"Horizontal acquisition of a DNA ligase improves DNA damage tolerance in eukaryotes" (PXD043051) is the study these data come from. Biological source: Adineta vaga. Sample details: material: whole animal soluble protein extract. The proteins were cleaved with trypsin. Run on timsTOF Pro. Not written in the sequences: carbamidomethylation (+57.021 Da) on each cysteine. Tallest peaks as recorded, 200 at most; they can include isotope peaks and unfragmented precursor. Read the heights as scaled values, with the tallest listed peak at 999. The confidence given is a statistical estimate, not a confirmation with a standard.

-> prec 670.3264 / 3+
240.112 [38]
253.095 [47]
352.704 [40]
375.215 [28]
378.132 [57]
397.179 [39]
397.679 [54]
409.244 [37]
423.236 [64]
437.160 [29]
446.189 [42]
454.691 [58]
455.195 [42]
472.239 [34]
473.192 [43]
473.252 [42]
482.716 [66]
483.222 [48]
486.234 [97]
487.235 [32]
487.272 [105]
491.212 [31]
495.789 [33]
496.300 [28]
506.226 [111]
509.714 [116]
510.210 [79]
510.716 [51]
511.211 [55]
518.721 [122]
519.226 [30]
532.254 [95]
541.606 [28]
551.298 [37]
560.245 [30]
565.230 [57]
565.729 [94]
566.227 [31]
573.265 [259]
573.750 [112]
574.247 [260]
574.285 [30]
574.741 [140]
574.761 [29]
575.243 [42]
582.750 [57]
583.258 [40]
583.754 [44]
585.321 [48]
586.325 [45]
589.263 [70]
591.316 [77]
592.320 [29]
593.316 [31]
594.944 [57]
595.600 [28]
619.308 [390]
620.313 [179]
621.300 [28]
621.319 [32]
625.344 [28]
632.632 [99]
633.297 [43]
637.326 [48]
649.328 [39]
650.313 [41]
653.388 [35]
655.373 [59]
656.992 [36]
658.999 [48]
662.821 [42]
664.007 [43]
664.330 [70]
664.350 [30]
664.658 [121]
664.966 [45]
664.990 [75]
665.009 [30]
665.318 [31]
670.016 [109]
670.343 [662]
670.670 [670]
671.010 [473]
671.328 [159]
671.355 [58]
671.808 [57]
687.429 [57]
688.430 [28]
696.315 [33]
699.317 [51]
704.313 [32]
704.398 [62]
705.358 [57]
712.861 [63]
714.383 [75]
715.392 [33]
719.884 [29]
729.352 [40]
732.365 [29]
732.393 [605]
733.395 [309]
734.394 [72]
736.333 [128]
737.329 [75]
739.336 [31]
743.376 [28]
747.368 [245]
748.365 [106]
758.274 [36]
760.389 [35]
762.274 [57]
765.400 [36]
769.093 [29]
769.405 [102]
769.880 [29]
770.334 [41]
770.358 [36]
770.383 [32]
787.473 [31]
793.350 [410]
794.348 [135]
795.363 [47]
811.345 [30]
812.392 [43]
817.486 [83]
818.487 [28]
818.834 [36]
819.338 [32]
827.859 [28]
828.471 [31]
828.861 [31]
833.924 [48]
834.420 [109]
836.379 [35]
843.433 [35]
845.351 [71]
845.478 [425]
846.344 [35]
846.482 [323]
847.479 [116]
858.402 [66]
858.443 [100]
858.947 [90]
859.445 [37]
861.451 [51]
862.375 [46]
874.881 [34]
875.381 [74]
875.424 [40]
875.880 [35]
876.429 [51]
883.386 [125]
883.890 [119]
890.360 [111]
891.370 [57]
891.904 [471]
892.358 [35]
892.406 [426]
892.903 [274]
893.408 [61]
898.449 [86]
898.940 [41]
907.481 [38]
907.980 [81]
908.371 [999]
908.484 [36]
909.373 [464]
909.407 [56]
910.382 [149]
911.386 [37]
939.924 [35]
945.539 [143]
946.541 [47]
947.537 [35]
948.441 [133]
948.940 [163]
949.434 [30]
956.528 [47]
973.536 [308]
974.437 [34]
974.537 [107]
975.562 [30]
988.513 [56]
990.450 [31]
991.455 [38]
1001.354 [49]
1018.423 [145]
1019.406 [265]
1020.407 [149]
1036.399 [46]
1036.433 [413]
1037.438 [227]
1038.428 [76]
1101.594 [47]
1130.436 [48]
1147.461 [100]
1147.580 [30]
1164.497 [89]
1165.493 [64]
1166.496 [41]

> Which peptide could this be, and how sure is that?
IIKDDFLQQN[+0.9840]GYSSHDK
P(correct): 99%
Lower-ranked matches: -

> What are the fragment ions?
mz,ion
486.234,y4
573.265,y5
736.333,y6
793.350,y7
397.179,y7^2
908.371,y8
454.691,y8^2
1036.433,y9
518.721,y9^2
1164.497,y10
582.750,y10^2
770.334,y13^2
827.859,y14^2
891.904,y15^2
948.441,y16^2
632.632,y16^3
585.321,b5
732.393,b6
845.478,b7
423.236,b7^2
973.536,b8
487.272,b8^2
1101.594,b9
551.298,b9^2
637.326,b11^2
890.360,y8-H2O
1018.423,y9-H2O
1019.406,y9-NH3
509.714,y9-H2O^2
1147.461,y10-NH3
573.750,y10-H2O^2
704.313,y12-NH3^2
883.386,y15-NH3^2
939.924,y16-NH3^2
714.383,b6-H2O
704.398,a6
817.486,a7
945.539,a8
664.330,precursor-H2O^3
664.658,precursor-NH3^3
253.095,internal HD
378.132,internal DDF
472.239,internal IKDD
491.212,internal DDFL
506.226,internal KDDF
455.195,y8^2 iso1
487.235,y4 iso1
519.226,y9^2 iso1
664.990,precursor-NH3^3 iso1
665.318,precursor-NH3^3 iso2
715.392,b6-H2O iso1
733.395,b6 iso1
734.394,b6 iso2
794.348,y7 iso1
818.487,a7 iso1
846.482,b7 iso1
847.479,b7 iso2
883.890,y15-NH3^2 iso1
891.370,y8-H2O iso1
892.406,y15^2 iso1
892.903,y15^2 iso2
893.408,y15^2 iso3
909.373,y8 iso1
910.382,y8 iso2
911.386,y8 iso3
946.541,a8 iso1
947.537,a8 iso2
948.940,y16^2 iso1
949.434,y16^2 iso2
974.537,b8 iso1
1020.407,y9-NH3 iso1
1037.438,y9 iso1
1165.493,y10 iso1
1166.496,y10 iso2